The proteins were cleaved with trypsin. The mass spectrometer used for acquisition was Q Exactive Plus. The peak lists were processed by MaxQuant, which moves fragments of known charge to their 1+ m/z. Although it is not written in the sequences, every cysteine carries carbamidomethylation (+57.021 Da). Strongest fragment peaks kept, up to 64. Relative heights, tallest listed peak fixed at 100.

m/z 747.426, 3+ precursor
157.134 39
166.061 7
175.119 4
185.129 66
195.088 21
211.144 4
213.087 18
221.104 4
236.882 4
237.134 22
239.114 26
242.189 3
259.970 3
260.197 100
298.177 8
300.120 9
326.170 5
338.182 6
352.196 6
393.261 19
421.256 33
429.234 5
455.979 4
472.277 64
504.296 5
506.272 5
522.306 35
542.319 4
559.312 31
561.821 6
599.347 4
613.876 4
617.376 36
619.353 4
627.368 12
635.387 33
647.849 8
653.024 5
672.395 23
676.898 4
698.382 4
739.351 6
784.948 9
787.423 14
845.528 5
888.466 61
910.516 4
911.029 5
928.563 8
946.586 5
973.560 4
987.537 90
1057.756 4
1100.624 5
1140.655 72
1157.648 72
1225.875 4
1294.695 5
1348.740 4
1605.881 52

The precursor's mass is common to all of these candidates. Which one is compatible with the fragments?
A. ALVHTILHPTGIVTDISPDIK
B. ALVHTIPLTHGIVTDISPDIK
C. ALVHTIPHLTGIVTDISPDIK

Which one? B, ALVHTIPLTHGIVTDISPDIK.

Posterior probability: 0.99
Fragment assignments: 157.134 -> a2, 185.129 -> b2, 195.088 -> int(HG), 211.144 -> int(IP), 213.087 -> int(PD), 221.104 -> int(HT-H2O), 237.134 -> int(VH), 239.114 -> int(HT), 242.189 -> y2-H2O, 260.197 -> y2, 298.177 -> int(ISP), 300.120 -> int(SPD), 326.170 -> int(PDI), 338.182 -> int(VHT), 352.196 -> int(HTI), 393.261 -> a4, 421.256 -> b4, 429.234 -> int(IVTD), 472.277 -> y4, 504.296 -> b5-H2O, 506.272 -> int(PLTHG), 522.306 -> b5, 542.319 -> b10²⁺, 559.312 -> y5, 561.821 -> b11-H2O²⁺, 617.376 -> b6-H2O, 619.353 -> int(PLTHGI), 627.368 -> b12²⁺, 635.387 -> b6, 647.849 -> y12²⁺, 672.395 -> y6, 676.898 -> b13²⁺, 698.382 -> y13²⁺, 784.948 -> b15²⁺, 787.423 -> y7, 845.528 -> b8, 888.466 -> y8, 910.516 -> y17²⁺, 928.563 -> b9-H2O, 946.586 -> b9, 987.537 -> y9, 1100.624 -> y10, 1140.655 -> b11, 1157.648 -> y11, 1294.695 -> y12, 1605.881 -> y15